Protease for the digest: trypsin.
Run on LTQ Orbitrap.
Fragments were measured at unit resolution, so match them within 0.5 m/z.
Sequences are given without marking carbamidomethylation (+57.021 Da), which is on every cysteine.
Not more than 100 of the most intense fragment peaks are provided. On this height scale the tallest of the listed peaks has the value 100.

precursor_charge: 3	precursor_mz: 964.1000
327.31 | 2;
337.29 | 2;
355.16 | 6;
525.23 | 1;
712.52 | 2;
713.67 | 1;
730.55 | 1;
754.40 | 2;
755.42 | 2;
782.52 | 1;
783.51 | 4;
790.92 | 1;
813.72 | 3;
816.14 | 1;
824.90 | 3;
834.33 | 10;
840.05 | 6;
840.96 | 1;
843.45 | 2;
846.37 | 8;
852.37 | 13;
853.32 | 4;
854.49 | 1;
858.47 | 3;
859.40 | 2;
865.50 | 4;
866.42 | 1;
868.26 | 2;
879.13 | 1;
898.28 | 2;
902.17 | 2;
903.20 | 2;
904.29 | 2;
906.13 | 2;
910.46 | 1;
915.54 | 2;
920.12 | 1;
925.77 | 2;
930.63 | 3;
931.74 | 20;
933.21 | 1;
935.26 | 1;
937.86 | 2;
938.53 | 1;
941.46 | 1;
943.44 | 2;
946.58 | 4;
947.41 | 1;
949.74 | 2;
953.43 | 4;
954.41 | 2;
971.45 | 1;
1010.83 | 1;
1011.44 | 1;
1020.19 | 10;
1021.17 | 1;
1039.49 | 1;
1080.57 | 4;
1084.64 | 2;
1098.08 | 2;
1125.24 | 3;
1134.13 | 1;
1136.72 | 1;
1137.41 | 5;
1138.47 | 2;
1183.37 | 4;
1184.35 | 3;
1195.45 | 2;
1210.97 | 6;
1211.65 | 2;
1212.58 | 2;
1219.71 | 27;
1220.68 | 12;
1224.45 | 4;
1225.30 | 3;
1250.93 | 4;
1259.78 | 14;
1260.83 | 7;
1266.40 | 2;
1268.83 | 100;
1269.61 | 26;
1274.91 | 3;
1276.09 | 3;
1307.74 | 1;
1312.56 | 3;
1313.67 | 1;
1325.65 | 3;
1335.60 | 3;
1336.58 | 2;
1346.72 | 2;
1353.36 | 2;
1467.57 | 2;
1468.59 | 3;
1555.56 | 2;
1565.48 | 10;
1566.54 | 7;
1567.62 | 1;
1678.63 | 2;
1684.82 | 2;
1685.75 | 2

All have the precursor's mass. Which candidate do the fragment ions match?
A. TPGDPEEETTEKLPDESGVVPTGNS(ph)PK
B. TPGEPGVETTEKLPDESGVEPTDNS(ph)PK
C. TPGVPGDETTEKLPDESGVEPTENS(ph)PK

Option C, TPGVPGDETTEKLPDESGVEPTENS(ph)PK. b and y ions that find a matching peak: 7 for A, 7 for B and 27 for C.

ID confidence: 98%
Assigned peaks: b4 355.16, y7-H3PO4 754.40, y14²⁺ 783.51, b16-H2O²⁺ 824.90, y7-H2O or b16²⁺ 834.33, y23³⁺ or y24-H3PO4³⁺ 846.37, y7 852.37, y7 isotope 853.32, precursor-H3PO4³⁺ 931.74, b20²⁺ 1020.19, y10-H3PO4 1039.49, y10 1137.41, y10 isotope 1138.47, y22-H2O²⁺ 1210.97, y23-H3PO4²⁺ or y22²⁺ 1219.71, y11 1224.45, y11 isotope 1225.30, y23-H2O²⁺ 1259.78, y23²⁺ 1268.83, b25-H3PO4²⁺ 1274.91, b13 1325.65, y14-H3PO4 1467.57, y13 1468.59, y14 1565.48, y14 isotope 1566.54, y15 1678.63